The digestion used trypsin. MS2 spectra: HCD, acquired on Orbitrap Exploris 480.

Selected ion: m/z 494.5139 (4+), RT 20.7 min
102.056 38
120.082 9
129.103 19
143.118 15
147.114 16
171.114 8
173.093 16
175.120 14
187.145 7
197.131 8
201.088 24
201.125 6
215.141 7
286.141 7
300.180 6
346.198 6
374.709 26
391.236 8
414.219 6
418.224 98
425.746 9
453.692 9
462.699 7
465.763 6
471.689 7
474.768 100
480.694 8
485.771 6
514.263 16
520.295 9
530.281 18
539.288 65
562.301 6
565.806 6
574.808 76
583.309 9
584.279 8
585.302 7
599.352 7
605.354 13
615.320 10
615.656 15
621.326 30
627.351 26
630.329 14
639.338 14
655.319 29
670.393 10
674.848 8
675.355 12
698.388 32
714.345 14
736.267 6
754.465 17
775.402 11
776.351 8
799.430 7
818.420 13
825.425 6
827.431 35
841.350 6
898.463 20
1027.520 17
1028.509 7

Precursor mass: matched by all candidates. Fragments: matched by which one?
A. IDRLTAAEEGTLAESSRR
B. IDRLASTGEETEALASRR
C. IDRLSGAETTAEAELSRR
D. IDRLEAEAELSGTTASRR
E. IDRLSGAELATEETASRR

Answer: D

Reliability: high
Fragment annotation:
  474.768 y9++
  418.224 y8++
  574.808 y11++
  539.288 y10++
  102.056 E immonium
  827.431 b7
  698.388 b6
  621.326 y17+++
  374.709 y7++
  627.351 b5
  201.088 internal EA
  898.463 b8
  530.281 y10-H2O++
  1027.520 b9
  173.093 internal TA
  514.263 b9++
  630.329 y12-H2O++
  175.120 y1
  818.420 y8-NH3
  675.355 y13++ isotope
  670.393 a6
  674.848 y13++
  599.352 a5
  414.219 b7++
  565.806 y11-H2O++
  201.125 a2
  346.198 y6++
  465.763 y9-H2O++
Another precursor seems to contribute: RPNTDALGLDAVGIAHTKK, charge 4, m/z 495.03; its peaks: y1 147.114, b5 584.279, b6 655.319, y7 754.465, b8 825.425